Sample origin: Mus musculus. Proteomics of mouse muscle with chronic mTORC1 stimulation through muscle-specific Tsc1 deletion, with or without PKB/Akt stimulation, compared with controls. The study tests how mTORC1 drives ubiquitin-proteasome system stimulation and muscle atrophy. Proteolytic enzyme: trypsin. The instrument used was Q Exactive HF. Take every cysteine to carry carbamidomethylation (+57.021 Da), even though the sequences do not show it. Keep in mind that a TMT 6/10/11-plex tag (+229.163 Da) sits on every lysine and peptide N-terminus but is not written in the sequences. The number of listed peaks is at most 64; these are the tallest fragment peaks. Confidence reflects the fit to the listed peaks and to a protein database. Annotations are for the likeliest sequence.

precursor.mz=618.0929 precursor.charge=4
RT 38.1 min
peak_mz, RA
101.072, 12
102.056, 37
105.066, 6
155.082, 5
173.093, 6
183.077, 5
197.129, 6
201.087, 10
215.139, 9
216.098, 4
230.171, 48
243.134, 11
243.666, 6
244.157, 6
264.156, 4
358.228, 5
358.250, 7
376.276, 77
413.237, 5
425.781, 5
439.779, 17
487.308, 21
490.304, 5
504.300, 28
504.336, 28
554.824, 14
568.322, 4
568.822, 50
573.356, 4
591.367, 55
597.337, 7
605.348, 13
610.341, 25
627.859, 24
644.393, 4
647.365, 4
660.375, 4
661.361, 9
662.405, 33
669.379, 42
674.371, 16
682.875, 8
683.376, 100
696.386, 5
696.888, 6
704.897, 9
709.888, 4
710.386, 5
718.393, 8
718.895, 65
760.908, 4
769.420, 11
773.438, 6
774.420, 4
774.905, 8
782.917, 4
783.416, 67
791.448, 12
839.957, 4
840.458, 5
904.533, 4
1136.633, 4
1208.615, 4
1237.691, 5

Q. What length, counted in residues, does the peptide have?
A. Residue count: 15.

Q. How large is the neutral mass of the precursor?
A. 2468.342 Da, from (m/z − 1.00728) × 4.

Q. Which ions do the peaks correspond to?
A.
y1 +K	376.276
y2 +Q	504.336
y3 +S	591.367
y4 +A	662.405
y5 +E	791.448
y6 +L	904.533
b1 +Q	358.228
b2++ +K	358.250
b3++ +Y	439.779
b4++ +E	504.300
b5 +E	1136.633
b5++	568.822
b6 +T	1237.691
b7++ +Q	683.376
b8++ +A	718.895
b9++ +E	783.416
b10++ +L	839.957
y2-NH3	487.308
y2-NH3++	244.157
y3-H2O	573.356
y4-H2O	644.393
y5-H2O	773.438
y5-NH3	774.420
b6-H2O++	610.341
b7-H2O++	674.371
b8-H2O++	709.888
b8-NH3++	710.386
b9-NH3++	774.905
internal-AE-CO	173.093
internal-AE-H2O	183.077
internal-AE	201.087
internal-EL-CO	215.139
internal-SQ	216.098
internal-EL	243.134
imm. Q	101.072
imm. E	102.056
cleaved tag	230.171
b10++ isotope	840.458

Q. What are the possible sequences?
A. QKYEETQAELEASQK
Confidence: very high, 99%

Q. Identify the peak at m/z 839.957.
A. That's b10++ at m/z 839.957, in other words the first 10 residues (QKYEETQAEL), charge 2+.